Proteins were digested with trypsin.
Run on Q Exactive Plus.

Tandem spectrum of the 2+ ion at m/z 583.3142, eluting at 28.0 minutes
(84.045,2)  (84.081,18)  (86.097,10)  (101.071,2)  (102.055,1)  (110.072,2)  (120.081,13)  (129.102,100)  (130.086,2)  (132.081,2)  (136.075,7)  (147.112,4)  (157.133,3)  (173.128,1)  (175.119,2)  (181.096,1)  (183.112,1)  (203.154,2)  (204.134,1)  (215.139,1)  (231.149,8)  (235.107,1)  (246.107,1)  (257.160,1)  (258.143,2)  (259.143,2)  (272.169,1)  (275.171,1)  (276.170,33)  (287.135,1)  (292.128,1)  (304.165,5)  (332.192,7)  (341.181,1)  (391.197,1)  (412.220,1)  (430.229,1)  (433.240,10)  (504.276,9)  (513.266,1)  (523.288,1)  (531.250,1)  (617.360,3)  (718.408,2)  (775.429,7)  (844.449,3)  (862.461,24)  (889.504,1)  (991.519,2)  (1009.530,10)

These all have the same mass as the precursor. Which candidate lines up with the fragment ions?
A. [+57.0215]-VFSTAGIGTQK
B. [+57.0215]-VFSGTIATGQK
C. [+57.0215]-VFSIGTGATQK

The answer is B, [+57.0215]-VFSGTIATGQK.

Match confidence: 0.85
Peak annotations: imm. Q-NH3 (84.045) | imm. K-NH3 (84.081) | imm. L/I (86.097) | imm. Q (101.071) | imm. F (120.081) | a1 (129.102) | y1-NH3 (130.086) | y1 (147.112) | int TI (215.139) | int FS (235.107) | int SGT (246.107) | y2-H2O (257.160) | y2-NH3 (258.143) | y2 (275.171) | a2 (276.170) | int TGQ (287.135) | int FSG (292.128) | b2 (304.165) | y3 (332.192) | b3 (391.197) | y4 (433.240) | y5 (504.276) | b5-H2O (531.250) | y6 (617.360) | y7 (718.408) | y8 (775.429) | y9-H2O (844.449) | y9 (862.461) | y10-H2O (991.519) | y10 (1009.530)